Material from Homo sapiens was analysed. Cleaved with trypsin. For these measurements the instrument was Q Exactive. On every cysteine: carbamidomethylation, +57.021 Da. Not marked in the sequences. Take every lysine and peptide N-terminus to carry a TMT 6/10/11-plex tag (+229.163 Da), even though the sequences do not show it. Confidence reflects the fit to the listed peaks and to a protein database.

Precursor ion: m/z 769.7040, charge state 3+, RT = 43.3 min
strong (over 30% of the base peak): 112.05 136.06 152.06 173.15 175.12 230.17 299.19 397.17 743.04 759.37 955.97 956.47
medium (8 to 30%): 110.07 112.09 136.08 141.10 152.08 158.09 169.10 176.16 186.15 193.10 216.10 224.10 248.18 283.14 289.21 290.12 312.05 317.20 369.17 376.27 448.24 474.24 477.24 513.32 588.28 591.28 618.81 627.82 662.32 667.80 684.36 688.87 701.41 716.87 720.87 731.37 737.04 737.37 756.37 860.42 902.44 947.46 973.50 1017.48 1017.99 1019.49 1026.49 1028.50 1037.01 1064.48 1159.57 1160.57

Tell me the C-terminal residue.
R = arginine.

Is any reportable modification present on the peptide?
Yes, specifically phosphorylation on S1.

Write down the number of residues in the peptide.
Its length is 19 residues.

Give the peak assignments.
175.12 [y1 +R], 477.24 [y4 +SQS], 662.32 [y6 +AN], 759.37 [y7 +P], 860.42 [y8 +T], 973.50 [y9 +L], 1159.57 [y11 +GE], 955.97 [y18^2], 397.17 [b1 +S[+79.9663]], 667.80 [b10^2], 158.09 [y1-NH3], 947.46 [y18-NH3^2], 618.81 [b10-H3PO4^2], 369.17 [a1], 737.04 [prec-H3PO4^3], 283.14 [int. PAN], 112.09 [imm(R-NH3)], 230.17 [whole tag], 956.47 [y18^2+i], 1160.57 [y11+i]

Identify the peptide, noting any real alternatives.
1. S[+79.9663]PPREGSQGELTPANSQSR	95%